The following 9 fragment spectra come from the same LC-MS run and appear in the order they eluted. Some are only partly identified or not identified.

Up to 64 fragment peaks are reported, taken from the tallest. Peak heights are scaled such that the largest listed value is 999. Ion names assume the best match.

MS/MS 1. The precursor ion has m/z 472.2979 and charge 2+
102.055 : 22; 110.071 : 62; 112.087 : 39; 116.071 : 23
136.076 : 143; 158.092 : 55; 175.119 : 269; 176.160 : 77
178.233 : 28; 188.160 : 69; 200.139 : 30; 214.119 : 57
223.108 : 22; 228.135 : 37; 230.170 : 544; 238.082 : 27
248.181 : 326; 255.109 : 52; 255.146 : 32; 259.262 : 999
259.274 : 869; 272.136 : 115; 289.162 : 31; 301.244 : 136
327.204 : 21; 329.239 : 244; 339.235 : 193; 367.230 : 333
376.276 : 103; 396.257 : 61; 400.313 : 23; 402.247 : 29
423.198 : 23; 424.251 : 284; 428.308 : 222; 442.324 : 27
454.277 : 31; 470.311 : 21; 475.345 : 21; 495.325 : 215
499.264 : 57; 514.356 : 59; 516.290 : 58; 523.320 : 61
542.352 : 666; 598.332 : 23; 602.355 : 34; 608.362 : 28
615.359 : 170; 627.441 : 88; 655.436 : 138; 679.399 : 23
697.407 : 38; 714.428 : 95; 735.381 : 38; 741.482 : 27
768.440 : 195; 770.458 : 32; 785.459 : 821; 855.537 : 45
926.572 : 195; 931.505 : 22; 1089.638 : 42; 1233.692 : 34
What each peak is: no ion series assigned
Top hit: no peptide assigned
Precursor neutral mass: 942.581 Da

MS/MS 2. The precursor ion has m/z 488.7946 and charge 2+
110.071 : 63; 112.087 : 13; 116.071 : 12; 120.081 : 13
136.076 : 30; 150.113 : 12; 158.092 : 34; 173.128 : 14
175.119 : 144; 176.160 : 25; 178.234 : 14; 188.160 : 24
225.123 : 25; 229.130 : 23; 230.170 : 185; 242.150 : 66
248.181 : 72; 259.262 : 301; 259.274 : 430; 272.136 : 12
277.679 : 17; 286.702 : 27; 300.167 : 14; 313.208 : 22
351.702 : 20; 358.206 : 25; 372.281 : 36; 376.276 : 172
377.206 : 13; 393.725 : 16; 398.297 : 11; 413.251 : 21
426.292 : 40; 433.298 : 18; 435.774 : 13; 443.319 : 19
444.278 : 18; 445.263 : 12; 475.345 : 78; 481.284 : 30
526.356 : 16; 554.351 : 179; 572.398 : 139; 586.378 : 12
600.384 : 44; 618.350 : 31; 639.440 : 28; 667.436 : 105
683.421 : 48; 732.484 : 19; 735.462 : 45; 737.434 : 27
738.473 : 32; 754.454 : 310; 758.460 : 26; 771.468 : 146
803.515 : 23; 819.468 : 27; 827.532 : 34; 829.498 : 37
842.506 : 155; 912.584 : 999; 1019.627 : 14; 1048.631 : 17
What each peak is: 175.119 y_1+; 600.384 y_6+; 377.206 b_1+; 618.350 b_4+; 158.092 y_1-NH3+; 554.351 b_4-CH4SO+; 738.473 b_6-CH4SO+; 112.087 immonium R-NH3; 230.170 intact tag
Top hit: (+229.16)-M(+15.99)AGIAIR
Confidence: 0.30
Also possible: none
Precursor neutral mass: 975.575 Da

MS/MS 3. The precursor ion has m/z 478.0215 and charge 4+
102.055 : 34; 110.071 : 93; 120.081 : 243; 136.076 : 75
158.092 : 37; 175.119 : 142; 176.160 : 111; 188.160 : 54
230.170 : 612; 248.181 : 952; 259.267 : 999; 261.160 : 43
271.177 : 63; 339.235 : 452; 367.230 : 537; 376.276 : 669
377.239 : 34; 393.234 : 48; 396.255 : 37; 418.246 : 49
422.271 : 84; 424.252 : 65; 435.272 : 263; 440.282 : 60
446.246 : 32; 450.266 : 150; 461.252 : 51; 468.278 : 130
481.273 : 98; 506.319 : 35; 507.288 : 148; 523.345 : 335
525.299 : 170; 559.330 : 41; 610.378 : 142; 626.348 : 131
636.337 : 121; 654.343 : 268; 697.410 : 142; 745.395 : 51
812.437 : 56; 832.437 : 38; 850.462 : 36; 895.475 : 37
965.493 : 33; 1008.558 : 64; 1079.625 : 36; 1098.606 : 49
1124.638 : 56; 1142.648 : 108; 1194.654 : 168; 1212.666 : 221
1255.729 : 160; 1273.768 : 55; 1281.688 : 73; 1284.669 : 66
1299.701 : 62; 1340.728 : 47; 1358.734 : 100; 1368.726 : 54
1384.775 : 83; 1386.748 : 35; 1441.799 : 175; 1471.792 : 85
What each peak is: no ion series assigned
Top hit: no confident match
Precursor neutral mass: 1908.057 Da

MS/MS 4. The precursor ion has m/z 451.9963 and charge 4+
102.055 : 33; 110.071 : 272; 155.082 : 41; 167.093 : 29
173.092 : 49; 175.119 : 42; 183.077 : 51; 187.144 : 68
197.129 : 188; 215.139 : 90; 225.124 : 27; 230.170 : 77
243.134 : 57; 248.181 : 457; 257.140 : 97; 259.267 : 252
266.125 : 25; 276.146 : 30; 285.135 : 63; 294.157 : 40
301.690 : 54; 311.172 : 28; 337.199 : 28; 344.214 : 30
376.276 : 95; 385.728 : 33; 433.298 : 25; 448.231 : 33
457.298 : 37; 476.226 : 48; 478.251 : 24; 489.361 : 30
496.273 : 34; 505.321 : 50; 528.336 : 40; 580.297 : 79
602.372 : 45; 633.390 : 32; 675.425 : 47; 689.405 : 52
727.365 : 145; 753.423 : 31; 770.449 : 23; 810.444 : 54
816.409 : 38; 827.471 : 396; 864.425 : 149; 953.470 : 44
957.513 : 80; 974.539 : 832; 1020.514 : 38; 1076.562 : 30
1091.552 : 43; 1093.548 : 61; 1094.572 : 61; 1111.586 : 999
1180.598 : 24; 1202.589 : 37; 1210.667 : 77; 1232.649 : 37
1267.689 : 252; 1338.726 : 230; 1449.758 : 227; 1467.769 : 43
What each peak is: no ion series assigned
Top hit: unknown
Precursor neutral mass: 1803.956 Da

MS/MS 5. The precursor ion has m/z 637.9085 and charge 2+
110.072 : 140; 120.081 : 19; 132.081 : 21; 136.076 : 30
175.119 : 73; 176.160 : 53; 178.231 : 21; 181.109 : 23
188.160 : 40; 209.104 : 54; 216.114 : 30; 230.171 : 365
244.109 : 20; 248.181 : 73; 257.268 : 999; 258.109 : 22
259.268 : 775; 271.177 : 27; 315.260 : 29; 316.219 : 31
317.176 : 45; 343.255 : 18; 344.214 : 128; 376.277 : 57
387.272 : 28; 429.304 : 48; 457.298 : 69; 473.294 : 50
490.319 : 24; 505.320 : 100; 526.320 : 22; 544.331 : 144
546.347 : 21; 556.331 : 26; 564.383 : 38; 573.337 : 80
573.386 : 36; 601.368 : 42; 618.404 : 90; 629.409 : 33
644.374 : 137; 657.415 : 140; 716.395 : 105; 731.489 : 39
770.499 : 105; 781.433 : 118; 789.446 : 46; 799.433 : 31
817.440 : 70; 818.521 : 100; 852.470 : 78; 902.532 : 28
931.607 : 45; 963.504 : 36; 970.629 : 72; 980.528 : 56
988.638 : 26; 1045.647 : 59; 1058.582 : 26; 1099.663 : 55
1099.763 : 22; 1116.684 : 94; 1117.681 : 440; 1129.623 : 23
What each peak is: 376.277 y_1+; 505.320 y_2+; 618.404 y_3+; 731.489 y_4+; 931.607 y_6+; 344.214 b_1+; 544.331 b_3+; 657.415 b_4+; 770.499 b_5+; 457.298 y_6-H2O++; 526.320 b_3-H2O+; 316.219 a_1+; 230.171 intact tag
Top hit: (+229.16)-NTVLIEK(+229.16)
Confidence: 0.60
Also possible: none
Precursor neutral mass: 1273.802 Da

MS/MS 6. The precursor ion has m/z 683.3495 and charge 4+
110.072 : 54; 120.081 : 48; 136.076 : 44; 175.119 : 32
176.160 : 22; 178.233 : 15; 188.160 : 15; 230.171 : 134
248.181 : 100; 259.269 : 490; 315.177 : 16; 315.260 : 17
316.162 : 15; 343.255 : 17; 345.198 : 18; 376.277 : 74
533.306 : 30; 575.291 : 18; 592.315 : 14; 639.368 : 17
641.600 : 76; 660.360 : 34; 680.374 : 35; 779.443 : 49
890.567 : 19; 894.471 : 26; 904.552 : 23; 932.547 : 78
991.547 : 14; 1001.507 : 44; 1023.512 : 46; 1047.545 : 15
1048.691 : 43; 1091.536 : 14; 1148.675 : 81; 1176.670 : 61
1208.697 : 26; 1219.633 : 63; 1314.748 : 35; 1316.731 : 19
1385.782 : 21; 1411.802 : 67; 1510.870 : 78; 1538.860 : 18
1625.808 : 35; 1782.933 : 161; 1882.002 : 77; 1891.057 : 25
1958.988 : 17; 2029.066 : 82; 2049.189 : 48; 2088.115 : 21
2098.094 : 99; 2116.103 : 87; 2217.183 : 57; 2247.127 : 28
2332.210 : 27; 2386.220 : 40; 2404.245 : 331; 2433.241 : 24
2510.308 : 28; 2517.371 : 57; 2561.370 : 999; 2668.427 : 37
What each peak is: no ion series assigned
Top hit: unknown
Precursor neutral mass: 2729.369 Da

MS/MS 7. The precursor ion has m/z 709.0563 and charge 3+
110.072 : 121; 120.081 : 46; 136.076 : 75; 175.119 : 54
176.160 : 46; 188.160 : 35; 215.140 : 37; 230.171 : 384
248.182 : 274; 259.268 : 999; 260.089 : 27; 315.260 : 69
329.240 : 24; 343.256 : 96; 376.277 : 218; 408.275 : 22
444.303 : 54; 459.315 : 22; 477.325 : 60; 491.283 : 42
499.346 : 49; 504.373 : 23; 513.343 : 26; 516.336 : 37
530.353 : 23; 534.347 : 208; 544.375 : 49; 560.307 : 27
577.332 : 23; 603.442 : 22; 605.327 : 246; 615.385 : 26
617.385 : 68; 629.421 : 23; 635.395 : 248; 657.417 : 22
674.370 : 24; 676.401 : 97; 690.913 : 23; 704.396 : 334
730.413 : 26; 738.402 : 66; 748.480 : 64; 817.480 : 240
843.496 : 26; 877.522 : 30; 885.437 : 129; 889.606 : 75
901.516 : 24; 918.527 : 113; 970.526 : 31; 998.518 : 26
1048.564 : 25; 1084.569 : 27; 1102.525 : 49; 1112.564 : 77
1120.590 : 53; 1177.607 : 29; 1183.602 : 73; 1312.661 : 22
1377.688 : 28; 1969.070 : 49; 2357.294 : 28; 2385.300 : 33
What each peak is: 376.277 y_1+; 477.325 y_2+; 534.347 y_3+; 635.395 y_4+; 748.480 y_5+; 877.522 y_6+; 491.283 b_2+; 605.327 b_3+; 704.396 b_4+; 817.480 b_5+; 918.527 b_6+; 459.315 y_2-H2O+; 516.336 y_3-H2O+; 617.385 y_4-H2O+; 577.332 a_3+; 676.401 a_4+; 120.081 immonium F; 230.171 intact tag
Top hit: (+229.16)-FNNVLTSNGAEITGTK(+229.16) picked at isotope +1
Confidence: 0.90
Also possible: none
Calculated mass: 2123.1628 Da
Share of listed intensity explained: 44%
Bonds covered: 11 of 15
Precursor neutral mass: 2124.147 Da (M+1 peak)
Residues whose order the peaks leave open: F1-N2, S7-A10

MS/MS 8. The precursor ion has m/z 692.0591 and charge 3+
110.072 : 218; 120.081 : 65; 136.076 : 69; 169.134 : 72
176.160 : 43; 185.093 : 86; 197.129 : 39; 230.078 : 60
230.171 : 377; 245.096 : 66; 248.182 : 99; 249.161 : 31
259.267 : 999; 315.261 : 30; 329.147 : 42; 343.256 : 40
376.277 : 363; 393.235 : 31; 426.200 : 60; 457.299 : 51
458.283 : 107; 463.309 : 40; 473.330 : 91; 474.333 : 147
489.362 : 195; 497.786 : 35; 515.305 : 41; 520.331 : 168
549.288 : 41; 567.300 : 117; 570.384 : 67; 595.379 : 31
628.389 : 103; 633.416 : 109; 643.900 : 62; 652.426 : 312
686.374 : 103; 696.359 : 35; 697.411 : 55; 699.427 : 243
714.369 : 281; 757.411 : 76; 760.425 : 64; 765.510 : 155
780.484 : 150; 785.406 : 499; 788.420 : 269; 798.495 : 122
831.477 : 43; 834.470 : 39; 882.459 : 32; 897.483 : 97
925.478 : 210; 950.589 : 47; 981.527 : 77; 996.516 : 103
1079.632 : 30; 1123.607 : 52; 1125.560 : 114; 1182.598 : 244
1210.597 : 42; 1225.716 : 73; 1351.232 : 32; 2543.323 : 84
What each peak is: 376.277 y_1+; 463.309 y_2+; 520.331 y_3+; 633.416 y_4+; 780.484 y_5+; 950.589 y_7+; 1079.632 y_8+; 343.256 b_1+; 457.299 b_2+; 315.261 a_1+; 110.072 immonium H; 120.081 immonium F; 230.171 intact tag
Top hit: (+229.16)-INGLC(+57.02)HAEGIFLGSK(+229.16)
Confidence: 0.90
Also possible: none
Calculated mass: 2073.1447 Da
Mass error: +5.2 ppm
Share of listed intensity explained: 21%
Bonds covered: 9 of 14
Protein's organism: Bacillus subtilis
Precursor neutral mass: 2073.155 Da
Residues whose order the peaks leave open: G3-A7, G9-I10
Likely co-fragmented peptide: (+229.16)-YSSFAPVNNVIYIK(+229.16), charge 3, m/z 691.73; its peaks: 489.362 y_2+; 567.300 b_3+; 652.426 y_3+; 714.369 b_4+; 765.510 y_4+; 785.406 b_5+; 882.459 b_6+; 981.527 b_7+

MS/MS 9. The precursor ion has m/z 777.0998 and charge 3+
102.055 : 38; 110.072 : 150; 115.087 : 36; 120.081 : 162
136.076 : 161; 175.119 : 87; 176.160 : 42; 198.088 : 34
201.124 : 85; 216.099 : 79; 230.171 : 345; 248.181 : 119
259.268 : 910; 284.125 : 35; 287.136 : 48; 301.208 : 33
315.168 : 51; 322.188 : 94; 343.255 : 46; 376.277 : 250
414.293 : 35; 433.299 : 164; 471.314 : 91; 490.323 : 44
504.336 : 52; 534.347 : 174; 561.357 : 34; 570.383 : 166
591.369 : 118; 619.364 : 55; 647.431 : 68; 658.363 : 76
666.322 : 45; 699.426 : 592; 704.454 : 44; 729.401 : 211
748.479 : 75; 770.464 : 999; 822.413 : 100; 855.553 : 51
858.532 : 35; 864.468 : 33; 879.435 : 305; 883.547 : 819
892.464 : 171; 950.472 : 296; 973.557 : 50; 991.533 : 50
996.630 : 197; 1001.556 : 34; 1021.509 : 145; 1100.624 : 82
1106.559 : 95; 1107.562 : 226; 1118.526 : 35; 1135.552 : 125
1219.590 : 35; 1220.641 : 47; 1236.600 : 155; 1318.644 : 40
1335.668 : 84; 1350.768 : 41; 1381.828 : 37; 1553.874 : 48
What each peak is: 376.277 y_1+; 433.299 y_2+; 534.347 y_3+; 647.431 y_4+; 748.479 y_5+; 343.255 b_1+; 658.363 b_4+; 729.401 b_5+; 892.464 b_6+; 991.533 b_7+; 1106.559 b_8+; 864.468 a_6+; 102.055 immonium E; 120.081 immonium F; 136.076 immonium Y; 230.171 intact tag
Top hit: (+229.16)-LGEEAYVDLNTFTLTGK(+229.16)
Confidence: 0.90
Also possible: none
Calculated mass: 2328.2619 Da
Mass error: +6.7 ppm
Share of listed intensity explained: 23%
Bonds covered: 11 of 16
Protein's organism: Bacillus subtilis
Precursor neutral mass: 2328.278 Da
Residues whose order the peaks leave open: G2-E4, L9-F12
Likely co-fragmented peptide: (+229.16)-ALGVEALIVTNAAGGVNTEFR, charge 3, m/z 777.77; its peaks: 175.119 y_1+; 322.188 y_2+; 414.293 b_2+; 471.314 b_3+; 570.383 b_4+; 666.322 y_5+; 699.426 b_5+; 770.464 b_6+; 822.413 y_7+; 879.435 y_8+; 883.547 b_7+; 950.472 y_9+; 996.630 b_8+; 1021.509 y_10+; 1135.552 y_11+; 1236.600 y_12+; 1335.668 y_13+; 1381.828 b_12+

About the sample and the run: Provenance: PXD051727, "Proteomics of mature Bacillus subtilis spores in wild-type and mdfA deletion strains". Species: Bacillus subtilis PY79. The peptides result from digestion with trypsin. The peptides were measured on Orbitrap Fusion.